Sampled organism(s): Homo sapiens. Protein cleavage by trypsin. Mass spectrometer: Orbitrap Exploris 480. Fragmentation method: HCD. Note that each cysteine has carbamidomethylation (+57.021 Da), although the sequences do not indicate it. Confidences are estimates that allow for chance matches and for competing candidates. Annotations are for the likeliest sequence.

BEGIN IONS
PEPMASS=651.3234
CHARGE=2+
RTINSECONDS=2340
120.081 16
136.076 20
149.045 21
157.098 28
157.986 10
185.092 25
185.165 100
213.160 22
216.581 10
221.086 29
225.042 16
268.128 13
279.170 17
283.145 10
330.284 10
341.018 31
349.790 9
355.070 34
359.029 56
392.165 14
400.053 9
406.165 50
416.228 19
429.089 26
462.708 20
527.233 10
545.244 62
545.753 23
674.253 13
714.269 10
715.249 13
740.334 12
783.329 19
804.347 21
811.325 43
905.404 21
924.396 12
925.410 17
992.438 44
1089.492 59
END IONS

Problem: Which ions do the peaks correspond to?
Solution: 120.081 -> imm. F, 185.165 -> a2, 213.160 -> b2, 279.170 -> y2, 416.228 -> y3, 545.244 -> y10^2, 804.347 -> y7, 905.404 -> y8, 992.438 -> y9, 1089.492 -> y10

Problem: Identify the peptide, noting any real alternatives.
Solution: VIPSTGDSEHLF - 99%

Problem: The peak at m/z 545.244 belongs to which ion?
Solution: mz=545.244; ion=y10^2; description=the last 10 residues (PSTGDSEHLF), charge 2+